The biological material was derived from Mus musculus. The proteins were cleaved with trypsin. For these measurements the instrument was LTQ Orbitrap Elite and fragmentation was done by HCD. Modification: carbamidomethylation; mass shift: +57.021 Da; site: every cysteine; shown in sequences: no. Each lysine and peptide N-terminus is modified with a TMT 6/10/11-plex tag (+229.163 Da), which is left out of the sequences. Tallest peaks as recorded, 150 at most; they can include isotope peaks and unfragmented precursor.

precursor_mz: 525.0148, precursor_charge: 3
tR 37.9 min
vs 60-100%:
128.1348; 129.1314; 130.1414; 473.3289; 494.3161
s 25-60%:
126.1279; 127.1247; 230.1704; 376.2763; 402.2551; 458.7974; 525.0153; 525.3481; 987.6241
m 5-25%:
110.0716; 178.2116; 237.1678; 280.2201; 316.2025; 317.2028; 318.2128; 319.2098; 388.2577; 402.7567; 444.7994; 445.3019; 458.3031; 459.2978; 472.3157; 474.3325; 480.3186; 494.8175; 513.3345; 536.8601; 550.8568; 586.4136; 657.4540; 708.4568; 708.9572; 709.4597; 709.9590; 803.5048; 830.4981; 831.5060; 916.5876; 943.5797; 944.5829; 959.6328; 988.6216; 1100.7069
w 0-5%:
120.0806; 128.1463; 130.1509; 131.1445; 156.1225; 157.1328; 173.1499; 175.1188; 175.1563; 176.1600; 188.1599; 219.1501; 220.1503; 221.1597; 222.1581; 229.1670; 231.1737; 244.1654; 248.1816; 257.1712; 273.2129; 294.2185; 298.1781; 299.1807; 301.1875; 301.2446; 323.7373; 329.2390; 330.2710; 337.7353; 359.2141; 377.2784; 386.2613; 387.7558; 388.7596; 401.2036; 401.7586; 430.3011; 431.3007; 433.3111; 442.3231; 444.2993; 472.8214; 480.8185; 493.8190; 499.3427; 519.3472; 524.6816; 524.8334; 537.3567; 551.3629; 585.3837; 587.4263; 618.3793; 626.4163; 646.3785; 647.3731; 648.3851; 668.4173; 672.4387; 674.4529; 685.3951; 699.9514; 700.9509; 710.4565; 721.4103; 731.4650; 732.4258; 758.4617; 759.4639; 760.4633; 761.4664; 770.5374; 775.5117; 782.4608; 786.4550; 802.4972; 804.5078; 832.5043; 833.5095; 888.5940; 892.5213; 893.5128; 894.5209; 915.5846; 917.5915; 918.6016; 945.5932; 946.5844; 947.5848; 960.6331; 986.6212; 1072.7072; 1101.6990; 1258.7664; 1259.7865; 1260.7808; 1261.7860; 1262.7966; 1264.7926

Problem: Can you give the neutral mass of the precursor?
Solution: It is 1572.023 Da, since (m/z − 1.00728) × 3 gives that value.

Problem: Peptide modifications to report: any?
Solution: No, nothing to report.

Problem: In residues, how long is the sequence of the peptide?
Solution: 8 residues long.

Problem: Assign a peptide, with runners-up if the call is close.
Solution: {"KSELAIPK": "almost certain, 99%"}

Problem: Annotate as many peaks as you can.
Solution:
tag reporter	126.1279
tag reporter	127.1247
tag reporter	128.1348
tag reporter	129.1314
tag reporter	130.1414
tag reporter	131.1445
cleaved tag	230.1704
cleaved tag iso1	231.1737
y2^2+	237.1678
b1^2+	294.2185
b2^2+	337.7353
y1	376.2763
y1 iso1	377.2784
internal SELA	401.2036
b3^2+	402.2551
b3^2+ iso1	402.7567
b4^2+	458.7974
b4^2+ iso1	459.2978
y2	473.3289
y2 iso1	474.3325
b5^2+	494.3161
b5^2+ iso1	494.8175
parent^3+	525.0153
parent^3+ iso1	525.3481
b6^2+	550.8568
b6^2+ iso1	551.3629
y3	586.4136
b1	587.4263
y4	657.4540
b2	674.4529
y5	770.5374
a3	775.5117
b3	803.5048
b3 iso1	804.5078
a4	888.5940
b4	916.5876
b4 iso1	917.5915
b4 iso2	918.6016
a5	959.6328
a5 iso1	960.6331
b5	987.6241
b5 iso1	988.6216
a6	1072.7072
b6	1100.7069

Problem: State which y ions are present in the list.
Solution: y1, y2, y3, y4 and y5.

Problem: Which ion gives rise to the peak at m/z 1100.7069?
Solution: The signal at m/z 1100.7069 is annotated b6: the first 6 residues (KSELAI), charge 1+.